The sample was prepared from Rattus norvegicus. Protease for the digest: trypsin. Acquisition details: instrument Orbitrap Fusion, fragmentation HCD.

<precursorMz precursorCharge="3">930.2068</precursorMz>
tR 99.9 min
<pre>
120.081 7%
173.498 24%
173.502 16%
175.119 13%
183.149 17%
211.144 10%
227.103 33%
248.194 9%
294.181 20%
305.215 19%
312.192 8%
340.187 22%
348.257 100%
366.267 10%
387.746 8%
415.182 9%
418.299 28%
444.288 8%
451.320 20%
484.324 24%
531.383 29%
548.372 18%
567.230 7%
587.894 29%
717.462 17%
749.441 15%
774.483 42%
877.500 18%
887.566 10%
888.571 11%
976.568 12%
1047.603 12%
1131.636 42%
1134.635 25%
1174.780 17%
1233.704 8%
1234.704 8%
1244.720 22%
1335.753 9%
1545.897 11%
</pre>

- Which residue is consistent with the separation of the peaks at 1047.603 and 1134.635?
  The spacing of 87.032 matches serine (S), whose residue mass is 87.032.

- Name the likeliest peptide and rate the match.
  * (tmtpro)-LLWGLEDLPLTVSAVQGAHPVLR (99%)

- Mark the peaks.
  y(1)+ = 175.119, int. LP-CO = 183.149, int. LP = 211.144, int. PLT-H2O = 294.181, tag ion = 305.215, int. PLT = 312.192, int. GLED = 415.182, b(1)+ = 418.299, y(4)+ = 484.324, b(2)+ = 531.383, b(3)+ = 717.462, y(7)+ = 749.441, b(4)+ = 774.483, y(8)+ = 877.500, b(5)+ = 887.566, b(5)+ isotope = 888.571, y(9)+ = 976.568, y(10)+ = 1047.603, b(7)+ = 1131.636, y(11)+ = 1134.635, y(12)+ = 1233.704, y(12)+ isotope = 1234.704, b(8)+ = 1244.720

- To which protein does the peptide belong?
  Nucleolar protein 6 (Nol6, A0A0G2QC27), residues 672 to 694 (not unique: other genes encoding it, 1).